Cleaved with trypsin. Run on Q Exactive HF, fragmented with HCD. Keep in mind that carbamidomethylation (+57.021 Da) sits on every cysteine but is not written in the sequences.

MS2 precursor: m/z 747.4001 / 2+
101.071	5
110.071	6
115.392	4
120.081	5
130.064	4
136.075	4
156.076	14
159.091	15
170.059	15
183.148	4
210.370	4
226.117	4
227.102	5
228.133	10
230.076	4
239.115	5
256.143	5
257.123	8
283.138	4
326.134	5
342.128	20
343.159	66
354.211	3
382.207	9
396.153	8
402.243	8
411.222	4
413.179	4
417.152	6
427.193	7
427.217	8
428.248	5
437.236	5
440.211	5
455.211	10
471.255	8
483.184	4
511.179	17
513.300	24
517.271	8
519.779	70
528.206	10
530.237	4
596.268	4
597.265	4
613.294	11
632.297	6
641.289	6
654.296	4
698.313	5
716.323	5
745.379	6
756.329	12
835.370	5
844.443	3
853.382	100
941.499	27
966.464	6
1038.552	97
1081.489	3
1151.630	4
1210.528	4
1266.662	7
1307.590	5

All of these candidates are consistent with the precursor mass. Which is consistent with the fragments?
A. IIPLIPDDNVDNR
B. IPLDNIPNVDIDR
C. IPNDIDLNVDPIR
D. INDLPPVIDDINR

D, peptide INDLPPVIDDINR. Number of matched b and y ions: 0 for A, 2 for B, 3 for C and 13 for D.

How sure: firm, 99%
Annotated peaks: {"1038.55": "y(9)", "519.78": "y(9)++", "343.16": "b(3)", "941.50": "y(8)", "228.13": "b(2)", "517.27": "y(4)", "471.26": "y(8)++", "402.24": "y(3)", "1266.66": "y(11)", "745.38": "y(6)", "632.30": "y(5)", "326.13": "b(3)-NH3", "440.21": "int(NDLP)", "230.08": "int(ND)", "1151.63": "y(10)", "844.44": "y(7)"}